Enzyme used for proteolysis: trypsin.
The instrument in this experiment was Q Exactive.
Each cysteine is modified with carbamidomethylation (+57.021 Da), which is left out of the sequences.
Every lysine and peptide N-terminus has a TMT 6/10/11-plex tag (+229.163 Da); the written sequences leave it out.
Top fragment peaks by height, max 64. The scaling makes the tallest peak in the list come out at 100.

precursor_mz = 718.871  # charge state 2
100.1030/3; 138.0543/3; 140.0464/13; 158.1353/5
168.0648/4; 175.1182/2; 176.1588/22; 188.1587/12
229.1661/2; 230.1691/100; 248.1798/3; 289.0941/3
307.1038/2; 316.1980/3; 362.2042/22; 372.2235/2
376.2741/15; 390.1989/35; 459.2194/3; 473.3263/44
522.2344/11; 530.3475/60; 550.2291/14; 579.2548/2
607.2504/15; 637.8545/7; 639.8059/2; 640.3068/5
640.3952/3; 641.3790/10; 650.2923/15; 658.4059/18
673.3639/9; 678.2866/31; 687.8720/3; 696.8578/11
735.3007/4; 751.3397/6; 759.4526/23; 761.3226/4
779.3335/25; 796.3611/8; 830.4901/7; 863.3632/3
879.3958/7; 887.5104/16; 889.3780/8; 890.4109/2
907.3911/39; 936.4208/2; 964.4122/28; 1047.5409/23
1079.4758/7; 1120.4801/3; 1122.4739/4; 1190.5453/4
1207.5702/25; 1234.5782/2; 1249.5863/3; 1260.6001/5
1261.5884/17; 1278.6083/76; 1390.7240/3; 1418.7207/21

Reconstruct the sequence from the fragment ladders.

The neutral mass is 1435.727 Da for the 2+ precursor at m/z 718.871.

y ions: C-terminus first, starting mass water plus a proton (19.018):
y1 376.2741: +357.2563 = K(+229.16)
y2 473.3263: +97.0522 = P
y3 530.3475: +57.0212 = G
y4 658.4059: +128.0584 = Q
y5 759.4526: +101.0467 = T
y6 830.4901: +71.0375 = A
y7 887.5104: +57.0203 = G
y8 1047.5409: +160.0305 = C(+57.02)
From the final y ion to the full peptide (MH+): 389.19 = C(+57.02) with the terminal +229.16

b series read N-terminus first; origin at a proton (1.007):
b1 390.1989: +389.1916 = C(+57.02) with the terminal +229.16
b2 550.2291: +160.0302 = C(+57.02)
b3 607.2504: +57.0213 = G
b4 678.2866: +71.0362 = A
b5 779.3335: +101.0469 = T
b6 907.3911: +128.0576 = Q
b7 964.4122: +57.0211 = G
Spacing between the final b ion and MH+ minus water: 454.31 = tentatively K(+229.16) + P, order unknown

The matching peptide is CCGATQGPK; 1435.732 Da is its calculated mass.

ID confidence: confident, 99%
Ions assigned:
mz,ion
230.1691,tag ion
289.0941,int(CGA)
362.2042,a1
376.2741,y1
390.1989,b1
473.3263,y2
522.2344,a2
530.3475,y3
550.2291,b2
579.2548,a3
607.2504,b3
640.3952,y4-H2O
641.3790,y4-NH3
650.2923,a4
658.4059,y4
678.2866,b4
751.3397,a5
759.4526,y5
761.3226,b5-H2O
779.3335,b5
830.4901,y6
879.3958,a6
887.5104,y7
889.3780,b6-H2O
907.3911,b6
936.4208,a7
964.4122,b7
1047.5409,y8